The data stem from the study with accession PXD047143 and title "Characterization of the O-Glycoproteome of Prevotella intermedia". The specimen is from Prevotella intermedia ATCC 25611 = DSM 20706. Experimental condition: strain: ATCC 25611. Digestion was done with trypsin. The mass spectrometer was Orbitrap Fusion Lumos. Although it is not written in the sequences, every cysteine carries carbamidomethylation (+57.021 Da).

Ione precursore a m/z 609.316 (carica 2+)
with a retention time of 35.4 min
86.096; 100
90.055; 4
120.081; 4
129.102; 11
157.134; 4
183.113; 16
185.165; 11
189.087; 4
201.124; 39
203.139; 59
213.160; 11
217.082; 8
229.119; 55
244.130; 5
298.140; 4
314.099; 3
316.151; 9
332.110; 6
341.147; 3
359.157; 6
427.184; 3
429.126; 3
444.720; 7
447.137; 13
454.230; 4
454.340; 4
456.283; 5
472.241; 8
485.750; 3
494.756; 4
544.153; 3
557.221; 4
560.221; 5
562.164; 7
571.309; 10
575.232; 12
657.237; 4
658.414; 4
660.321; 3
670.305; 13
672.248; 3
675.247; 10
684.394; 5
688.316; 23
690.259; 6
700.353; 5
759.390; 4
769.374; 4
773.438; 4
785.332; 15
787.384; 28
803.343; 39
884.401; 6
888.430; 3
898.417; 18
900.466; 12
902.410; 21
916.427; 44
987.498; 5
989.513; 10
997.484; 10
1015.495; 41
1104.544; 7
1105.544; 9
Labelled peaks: 90.06 [y(1) +A]; 203.14 [y(2) +L]; 658.41 [y(6)]; 773.44 [y(7) +D]; 989.51 [y(9) +SE]; 1104.54 [y(10) +N(deam)]; 229.12 [b(2) +IN(deam)]; 316.15 [b(3) +S]; 560.22 [b(5) +ED]; 675.25 [b(6) +D]; 803.34 [b(7) +K]; 916.43 [b(8) +I]; 1015.50 [b(9) +V]; 298.14 [b(3)-H2O]; 427.18 [b(4)-H2O]; 657.24 [b(6)-H2O]; 785.33 [b(7)-H2O]; 898.42 [b(8)-H2O]; 997.48 [b(9)-H2O]; 201.12 [a(2)]; 888.43 [a(8)]; 987.50 [a(9)]; 185.17 [internal IV-CO]; 189.09 [internal SE-CO]; 213.16 [internal IV]; 217.08 [internal SE]; 244.13 [internal DK]; 314.10 [internal N(deam)SE-H2O]; 332.11 [internal N(deam)SE]; 359.16 [internal DDK]; 447.14 [internal N(deam)SED]; 454.34 [internal KIVL]; 456.28 [internal DKIV]; 472.24 [internal DDKI]; 86.10 [imm(L/I)]; 1105.54 [y(10) isotope]
Peptide candidates:
* IN(deam)SEDDKIVLA, probability 0.99
Mods: deamidation on N2
Monoisotopic mass: 1216.6187 Da
Matched intensity: 72%
Observed mass: 1216.617 Da
Residues whose order the peaks leave open: none